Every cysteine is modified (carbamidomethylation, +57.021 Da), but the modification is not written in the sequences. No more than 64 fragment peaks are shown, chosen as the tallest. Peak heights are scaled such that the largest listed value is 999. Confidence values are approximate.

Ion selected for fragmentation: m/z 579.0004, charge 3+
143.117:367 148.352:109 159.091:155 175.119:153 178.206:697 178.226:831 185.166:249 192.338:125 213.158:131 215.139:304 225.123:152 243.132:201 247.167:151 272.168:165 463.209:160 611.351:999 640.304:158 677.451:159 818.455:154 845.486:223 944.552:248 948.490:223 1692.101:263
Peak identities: 143.117 a_2 | 175.119 y_1 | 272.168 y_2 | 611.351 y_5
Best hit: AVSAVK(+114.04)NINLPEIPR
Probability: 60%
Other candidates: anything else [40%]
Neutral mass: 1733.979 Da

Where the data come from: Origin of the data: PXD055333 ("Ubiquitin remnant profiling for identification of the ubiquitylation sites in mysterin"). Origin (species): Homo sapiens. Conditions of this sample: strain: HEK293T; material: cells; genotype: mysterin wild type overexpression; extract: K-ε-GG ubiquitin remnant peptide enrichment. The protease used was trypsin. Precursors were fragmented using HCD; instrument: Orbitrap Fusion Lumos.